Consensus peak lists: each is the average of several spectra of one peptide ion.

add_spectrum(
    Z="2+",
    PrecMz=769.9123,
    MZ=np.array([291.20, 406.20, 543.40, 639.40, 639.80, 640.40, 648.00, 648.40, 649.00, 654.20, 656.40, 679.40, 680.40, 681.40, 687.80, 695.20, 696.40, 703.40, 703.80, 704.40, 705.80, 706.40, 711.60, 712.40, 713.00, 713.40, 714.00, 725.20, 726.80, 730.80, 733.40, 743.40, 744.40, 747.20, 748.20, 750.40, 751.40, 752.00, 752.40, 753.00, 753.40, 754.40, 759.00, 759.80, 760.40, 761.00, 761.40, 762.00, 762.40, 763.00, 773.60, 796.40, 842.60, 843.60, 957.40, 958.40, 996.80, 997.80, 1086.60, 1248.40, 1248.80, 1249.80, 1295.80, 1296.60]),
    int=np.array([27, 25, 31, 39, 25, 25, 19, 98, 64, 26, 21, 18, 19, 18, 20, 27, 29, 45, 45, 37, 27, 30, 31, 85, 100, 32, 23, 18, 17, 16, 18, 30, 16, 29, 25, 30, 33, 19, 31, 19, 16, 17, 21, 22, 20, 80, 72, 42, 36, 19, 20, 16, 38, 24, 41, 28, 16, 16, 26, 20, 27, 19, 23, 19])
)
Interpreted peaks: y3 = 291.20; y4 = 406.20; y5 = 543.40; y12²⁺ = 648.40; y6 = 656.40; b6-H2O = 679.40; b6-NH3 = 680.40; y13²⁺ = 712.40; y7 = 743.40; y7+i = 744.40; p-H2O²⁺ = 761.00; b7 = 796.40; y8 = 842.60; y8+i = 843.60; y9 = 957.40; y9+i = 958.40; b9 = 996.80; b11 = 1248.80; b11+i = 1249.80; y12 = 1295.80
Putative peptide: DKPLKDVSIHDSGK - confident, 99%
PTMs: none
Theoretical neutral mass: 1537.8100 Da
Cleavages seen: 9 of 13
Residues the ladder does not order: P3-K5, S12-K14

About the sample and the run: The material is from Danio rerio. MS2 fragmentation method: CID. Low-resolution MS/MS; allow 0.5 m/z on fragment masses.